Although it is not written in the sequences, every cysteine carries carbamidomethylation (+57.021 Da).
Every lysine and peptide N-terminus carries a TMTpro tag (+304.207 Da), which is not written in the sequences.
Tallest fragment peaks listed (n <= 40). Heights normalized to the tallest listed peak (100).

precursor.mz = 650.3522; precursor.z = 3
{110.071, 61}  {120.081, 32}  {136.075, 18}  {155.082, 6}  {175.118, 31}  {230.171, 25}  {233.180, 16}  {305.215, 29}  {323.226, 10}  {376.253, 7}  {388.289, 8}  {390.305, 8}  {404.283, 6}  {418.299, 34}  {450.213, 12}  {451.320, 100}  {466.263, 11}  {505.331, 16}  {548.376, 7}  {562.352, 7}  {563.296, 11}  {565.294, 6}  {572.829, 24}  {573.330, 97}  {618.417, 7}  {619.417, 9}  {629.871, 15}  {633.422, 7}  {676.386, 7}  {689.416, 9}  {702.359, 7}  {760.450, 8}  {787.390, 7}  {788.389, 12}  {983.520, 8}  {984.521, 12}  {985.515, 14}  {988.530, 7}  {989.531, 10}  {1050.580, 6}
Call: LSLTQSDISHIGSMR - 99%
Calculated mass: 1948.0373 Da | Precursor mass error: -1.3 ppm | Cleavages seen: 7 of 14 | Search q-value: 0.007 | Protein match: Core histone macro-H2A.2 (MACROH2A2, Q9P0M6) | Location: 197-211
Interpreted peaks: 175.118 (y1), 450.213 (y4), 563.296 (y5), 787.390 (y7), 418.299 (b1), 505.331 (b2), 618.417 (b3), 390.305 (a1), 110.071 (imm H), 305.215 (cleaved tag)

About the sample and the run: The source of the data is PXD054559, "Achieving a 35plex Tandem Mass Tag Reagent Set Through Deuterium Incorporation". organism=Homo sapiens. Conditions of this sample: material: cells. Cleavage enzyme: trypsin. Fragment ions were generated by HCD.